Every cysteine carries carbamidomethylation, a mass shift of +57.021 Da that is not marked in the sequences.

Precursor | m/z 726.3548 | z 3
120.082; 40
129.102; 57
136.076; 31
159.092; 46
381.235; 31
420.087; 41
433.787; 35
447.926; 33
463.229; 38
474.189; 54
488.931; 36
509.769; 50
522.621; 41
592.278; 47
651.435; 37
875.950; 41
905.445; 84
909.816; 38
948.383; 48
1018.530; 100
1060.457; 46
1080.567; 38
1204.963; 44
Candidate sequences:
1) WKDSDEADLVLAK(gg)EANMK (probable)
Formula: C93H149N25O33S
Calculated mass: 2176.0470 Da
Matched intensity: 49%
Bonds covered: 6 of 17
Protein match: Chromobox protein homolog 3 (CBX3, Q13185)
Annotation: {"129.10": "y1-H2O", "159.09": "immonium W", "463.23": "y4", "474.19": "b8(2+)", "509.77": "y8(2+)", "592.28": "y5", "905.45": "y7", "1018.53": "y8", "1060.46": "b9"}

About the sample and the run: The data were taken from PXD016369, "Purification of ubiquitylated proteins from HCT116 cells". The specimen is from Homo sapiens. Digest: trypsin. Measured on Q Exactive.